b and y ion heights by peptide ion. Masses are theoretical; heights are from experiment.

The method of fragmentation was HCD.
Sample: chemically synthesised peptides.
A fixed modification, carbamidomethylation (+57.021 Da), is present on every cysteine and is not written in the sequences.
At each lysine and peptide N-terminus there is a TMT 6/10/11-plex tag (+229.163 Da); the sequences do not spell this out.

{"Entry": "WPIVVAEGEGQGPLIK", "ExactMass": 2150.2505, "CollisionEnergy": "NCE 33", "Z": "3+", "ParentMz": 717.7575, "ms2": [[350.252, 25.0, "y4²⁺"], [376.276, 100.0, "y1"], [378.763, 7.0, "y5²⁺"], [416.250, 28.0, "b1"], [489.360, 51.0, "y2"], [513.302, 4.0, "b2"], [602.444, 14.0, "y3"], [626.386, 23.0, "b3"], [699.497, 80.0, "y4"], [725.455, 67.0, "b4"], [756.518, 86.0, "y5"], [824.523, 55.0, "b5"], [884.577, 7.0, "y6"], [895.560, 31.0, "b6"], [941.598, 15.0, "y7"], [1024.603, 25.0, "b7"], [1070.641, 3.0, "y8"], [1081.624, 12.0, "b8"], [1127.662, 5.0, "y9"], [1210.667, 13.0, "b9"], [1256.705, 2.0, "y10"], [1267.688, 6.0, "b10"], [1327.742, 1.0, "y11"], [1395.747, 7.0, "b11"], [1452.768, 7.0, "b12"]]}

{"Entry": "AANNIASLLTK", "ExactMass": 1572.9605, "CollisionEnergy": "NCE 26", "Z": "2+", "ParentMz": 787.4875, "ms2": [[301.207, 48.0, "b1"], [372.244, 36.0, "b2"], [376.276, 58.0, "y1"], [477.323, 64.0, "y2"], [486.287, 26.0, "b3"], [590.407, 52.0, "y3"], [600.330, 44.0, "b4"], [703.492, 24.0, "y4"], [713.414, 81.0, "b5"], [784.451, 49.0, "b6"], [790.524, 54.0, "y5"], [861.561, 100.0, "y6"], [871.484, 32.0, "b7"], [974.645, 24.0, "y7"], [984.568, 36.0, "b8"], [1088.688, 17.0, "y8"], [1097.652, 42.0, "b9"], [1198.699, 27.0, "b10"], [1202.731, 30.0, "y9"], [1273.768, 37.0, "y10"]]}

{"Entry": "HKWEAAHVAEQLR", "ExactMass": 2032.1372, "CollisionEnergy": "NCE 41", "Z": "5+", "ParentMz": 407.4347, "ms2": [[175.119, 72.7, "y1"], [184.118, 39.4, "b1²⁺"], [288.203, 24.2, "y2"], [304.194, 9.1, "b3³⁺"], [347.208, 15.1, "b4³⁺"], [362.747, 93.9, "b2²⁺"], [367.229, 36.4, "b1"], [370.887, 12.1, "b5³⁺"], [416.262, 27.3, "y3"], [426.738, 6.1, "y7²⁺"], [455.787, 27.3, "b3²⁺"], [462.257, 3.0, "y8²⁺"], [520.308, 100.0, "b4²⁺"], [545.304, 24.2, "y4"], [555.827, 78.8, "b5²⁺"], [591.345, 45.5, "b6²⁺"], [616.341, 51.5, "y5"], [715.410, 21.2, "y6"], [852.469, 3.0, "y7"]]}